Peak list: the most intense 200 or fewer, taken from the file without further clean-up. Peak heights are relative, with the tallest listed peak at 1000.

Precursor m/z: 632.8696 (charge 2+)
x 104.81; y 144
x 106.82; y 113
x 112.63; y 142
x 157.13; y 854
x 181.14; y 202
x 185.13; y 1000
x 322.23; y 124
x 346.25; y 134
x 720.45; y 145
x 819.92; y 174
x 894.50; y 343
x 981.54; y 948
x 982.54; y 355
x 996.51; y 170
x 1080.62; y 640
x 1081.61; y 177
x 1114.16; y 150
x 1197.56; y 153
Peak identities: a2+ (157.13), y1+ (181.14), b2+ (185.13), y6+ (720.45), y8+ (894.50), y9+ (981.54), y9+ 13C (982.54), y10+ (1080.62)
Candidate sequences: {"AIVSSSNQALLR[Label:13C(6)]": "probable, 90%"}
Calculated mass: 1263.7242 Da; Intensity explained: 75%; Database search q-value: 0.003; Taxon: Homo sapiens

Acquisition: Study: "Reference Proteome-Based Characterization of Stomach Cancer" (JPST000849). The sample was sourced from Homo sapiens. Sample details: strain: MKN-74; material: cells; health: stomach cancer; fraction: fraction 7. Digestion of the proteins employed trypsin. Precursors were fragmented using HCD; instrument: Q Exactive.